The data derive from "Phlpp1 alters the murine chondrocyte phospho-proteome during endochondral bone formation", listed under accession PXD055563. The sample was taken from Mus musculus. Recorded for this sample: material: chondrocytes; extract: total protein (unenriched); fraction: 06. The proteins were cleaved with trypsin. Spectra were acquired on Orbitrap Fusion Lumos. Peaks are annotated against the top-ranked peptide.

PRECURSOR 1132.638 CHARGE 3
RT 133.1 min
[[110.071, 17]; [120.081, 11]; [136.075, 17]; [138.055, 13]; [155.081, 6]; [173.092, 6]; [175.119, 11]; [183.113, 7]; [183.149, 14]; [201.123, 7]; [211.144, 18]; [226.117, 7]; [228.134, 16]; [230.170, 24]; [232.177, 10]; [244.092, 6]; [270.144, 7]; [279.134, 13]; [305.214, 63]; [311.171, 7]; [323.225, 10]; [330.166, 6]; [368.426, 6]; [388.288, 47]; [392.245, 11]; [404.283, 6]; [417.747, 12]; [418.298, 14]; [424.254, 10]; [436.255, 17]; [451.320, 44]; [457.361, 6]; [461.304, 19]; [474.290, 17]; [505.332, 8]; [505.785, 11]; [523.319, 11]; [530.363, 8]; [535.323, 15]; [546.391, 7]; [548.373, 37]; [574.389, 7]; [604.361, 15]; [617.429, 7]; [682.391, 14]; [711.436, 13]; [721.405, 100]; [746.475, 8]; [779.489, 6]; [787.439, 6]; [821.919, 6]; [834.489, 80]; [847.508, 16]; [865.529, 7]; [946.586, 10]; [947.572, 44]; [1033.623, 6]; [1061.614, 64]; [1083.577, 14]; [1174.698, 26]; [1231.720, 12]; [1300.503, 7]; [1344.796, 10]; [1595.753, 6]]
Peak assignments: b(4) (721.41), b(5) (834.49), b(7) (1061.61), whole tag (305.21), b(6) (947.57), b(8) (1174.70), immonium Y (136.08), GIG internal (228.13), y(3) (711.44), y(2) (279.13), b(9) (1231.72), b(1) (392.25), b(10) (1344.80), b(2) (505.33), EALK[TMTpro] internal (746.48), ALK[TMTpro] internal (617.43), ITD internal (330.17), a(7) (1033.62)
Peptide matches:
  [TMTpro]-SITDIINIGIGGSDLGPLMVTEALK[TMTpro]PY - 90%
PTMs: a TMTpro tag on the N-terminus and a TMTpro tag on K25; Monoisotopic mass: 3394.8919 Da; Intensity explained: 46%; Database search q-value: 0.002; Termini: one end was not made by the enzyme; Residues whose order the peaks leave open: T3-D4, G11-L24, P26-Y27